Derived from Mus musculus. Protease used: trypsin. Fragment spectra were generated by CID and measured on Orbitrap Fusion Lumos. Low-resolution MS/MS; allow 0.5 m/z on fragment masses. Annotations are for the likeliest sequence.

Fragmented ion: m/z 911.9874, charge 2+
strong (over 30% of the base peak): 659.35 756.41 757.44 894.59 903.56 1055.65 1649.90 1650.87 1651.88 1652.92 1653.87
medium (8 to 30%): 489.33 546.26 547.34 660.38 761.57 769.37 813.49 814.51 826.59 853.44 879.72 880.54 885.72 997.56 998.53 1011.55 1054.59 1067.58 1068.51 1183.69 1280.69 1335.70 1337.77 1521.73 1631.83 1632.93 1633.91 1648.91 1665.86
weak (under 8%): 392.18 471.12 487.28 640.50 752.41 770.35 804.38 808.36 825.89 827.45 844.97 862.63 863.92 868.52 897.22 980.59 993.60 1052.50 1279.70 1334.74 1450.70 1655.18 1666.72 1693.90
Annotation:
487.28 → b_3
489.33 → y_2
546.26 → y_3
640.50 → y_11(2+)
659.35 → y_4
660.38 → y_4 isotope
752.41 → b_6-17
756.41 → y_5
769.37 → b_6
770.35 → b_6 isotope
808.36 → b_7-18
813.49 → y_6
980.59 → y_8-17
993.60 → b_9-17
997.56 → y_8
1054.59 → y_9
1067.58 → b_10
1279.70 → y_11
1334.74 → b_13
Match: (tmt)-GP(ox)SGPQGPSGPP(ox)GP(ox)K(tmt) - favoured, 70%
Observed mass: 1821.960 Da